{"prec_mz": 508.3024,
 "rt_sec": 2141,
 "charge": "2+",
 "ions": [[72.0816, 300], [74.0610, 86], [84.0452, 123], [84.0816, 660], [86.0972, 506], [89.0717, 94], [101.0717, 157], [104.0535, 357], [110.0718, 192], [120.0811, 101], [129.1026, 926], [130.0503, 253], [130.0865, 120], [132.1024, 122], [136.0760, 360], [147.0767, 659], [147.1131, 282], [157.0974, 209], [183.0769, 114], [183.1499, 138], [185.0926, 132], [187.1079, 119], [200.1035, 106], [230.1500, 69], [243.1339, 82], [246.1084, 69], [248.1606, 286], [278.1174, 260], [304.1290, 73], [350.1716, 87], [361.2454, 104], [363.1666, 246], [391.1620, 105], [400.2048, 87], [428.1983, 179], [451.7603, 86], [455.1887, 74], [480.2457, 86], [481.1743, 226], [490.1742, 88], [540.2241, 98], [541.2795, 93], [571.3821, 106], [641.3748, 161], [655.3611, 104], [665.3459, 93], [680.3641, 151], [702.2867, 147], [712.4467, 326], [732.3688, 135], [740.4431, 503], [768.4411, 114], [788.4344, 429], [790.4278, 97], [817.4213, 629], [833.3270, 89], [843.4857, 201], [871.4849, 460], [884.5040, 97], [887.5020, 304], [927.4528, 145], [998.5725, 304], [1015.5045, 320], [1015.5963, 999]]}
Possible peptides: {"KVCNPIITK": "high, 99%"}
Calculated monoisotopic mass: 1014.5896 Da; Precursor mass error: +0.6 ppm; Share of listed intensity explained: 39%; Cleavages seen: 6 of 8; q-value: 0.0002; Protein's organism: Homo sapiens; Neutral mass: 1014.590 Da; Residues the ladder does not order: C3-N4, P5-I6
Peak identities: y1 = 147.11, y2 = 248.16, y3 = 361.25, y5 = 571.38, y7 = 788.43, y8 = 887.50, b6 = 655.36, b7 = 768.44, y1-H2O = 129.10, y1-NH3 = 130.09, y2-H2O = 230.15, b4-NH3 = 428.20, prec = 1015.60, imm. V = 72.08, imm. T = 74.06, imm. K-NH3 = 84.08, imm. L/I = 86.10
Probably mixed in: VQRVASVMQ, 2+, precursor 509.28. Ions: y1 = 147.08, y2 = 278.12, b6 = 641.37, b7 = 740.44, y7 = 790.43, b8 = 871.48

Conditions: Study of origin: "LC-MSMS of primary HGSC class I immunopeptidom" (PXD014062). Sample from Homo sapiens. Survey of the MHC class I immunopeptidome of primary high-grade serous ovarian cancer tumors to find tumor-specific antigens, including those from non-exonic and aberrantly expressed sequences. Each tumor was analysed separately, with some tumors injected twice; there are no treatment or control groups. Tumor homogenized in CHAPS lysis buffer; MHC class I peptides immunoprecipitated with W6/32 antibody beads, dried; nano-LC C18 56-min gradient on Q Exactive HF, data-dependent top-20 MS/MS. The sample: material: ovarian tumor tissue; clinical group: high-grade serous ovarian carcinoma; extract: MHC class I immunoprecipitated peptides (W6/32). No digest: the peptides were measured without adding a protease. These spectra were measured on Q Exactive HF.